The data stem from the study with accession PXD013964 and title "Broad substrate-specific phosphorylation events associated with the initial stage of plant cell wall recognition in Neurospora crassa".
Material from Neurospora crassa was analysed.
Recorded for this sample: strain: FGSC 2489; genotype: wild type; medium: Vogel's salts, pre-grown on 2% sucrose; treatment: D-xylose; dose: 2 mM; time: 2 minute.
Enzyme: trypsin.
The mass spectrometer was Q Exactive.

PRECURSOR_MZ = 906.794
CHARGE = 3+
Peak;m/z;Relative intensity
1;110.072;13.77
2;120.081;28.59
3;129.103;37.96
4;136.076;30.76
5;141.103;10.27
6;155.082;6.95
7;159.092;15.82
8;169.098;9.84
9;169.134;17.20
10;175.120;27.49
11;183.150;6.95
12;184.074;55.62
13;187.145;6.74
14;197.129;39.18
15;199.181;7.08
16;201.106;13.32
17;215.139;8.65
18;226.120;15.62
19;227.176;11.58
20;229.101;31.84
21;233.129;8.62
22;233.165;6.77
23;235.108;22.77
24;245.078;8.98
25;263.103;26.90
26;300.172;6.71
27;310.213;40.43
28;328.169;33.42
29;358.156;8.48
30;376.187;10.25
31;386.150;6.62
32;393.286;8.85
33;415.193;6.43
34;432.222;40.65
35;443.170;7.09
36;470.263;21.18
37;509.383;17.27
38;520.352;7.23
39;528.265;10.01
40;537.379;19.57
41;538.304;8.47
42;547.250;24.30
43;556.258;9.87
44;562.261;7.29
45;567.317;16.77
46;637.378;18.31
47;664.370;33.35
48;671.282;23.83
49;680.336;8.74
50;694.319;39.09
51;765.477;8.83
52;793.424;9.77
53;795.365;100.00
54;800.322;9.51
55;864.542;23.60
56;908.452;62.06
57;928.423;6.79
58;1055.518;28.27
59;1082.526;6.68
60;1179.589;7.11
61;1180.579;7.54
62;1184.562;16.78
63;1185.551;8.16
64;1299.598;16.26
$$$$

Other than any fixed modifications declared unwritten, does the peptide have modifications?
Yes, namely carbamidomethylation on C12.

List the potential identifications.
KVPVLPMVPAGC(+57.02)GLDEFITFDQER, probability 99%

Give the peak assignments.
175.120 y1, 432.222 y3, 547.250 y4, 694.319 y5, 795.365 y6, 908.452 y7, 1055.518 y8, 528.265 y8²⁺, 1184.562 y9, 1299.598 y10, 537.379 b5, 765.477 b7, 864.542 b8, 415.193 y3-NH3, 520.352 b5-NH3, 509.383 a5, 226.120 internal PAG, 310.213 internal PVL, 328.169 internal PMV, 386.150 internal PAGC(+57.02), 443.170 internal PAGC(+57.02)G, 556.258 internal PAGC(+57.02)GL, 637.378 internal PVLPMV, 120.081 F immonium

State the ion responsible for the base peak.
m/z 795.365: y6, the last 6 residues (TFDQER), charge 1+.

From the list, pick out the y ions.
y1, y3, y4, y5, y6, y7, y8, y9 and y10.

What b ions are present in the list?
b5, b7 and b8.

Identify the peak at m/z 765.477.
The m/z 765.477 peak is b7, meaning the first 7 residues (KVPVLPM), charge 1+.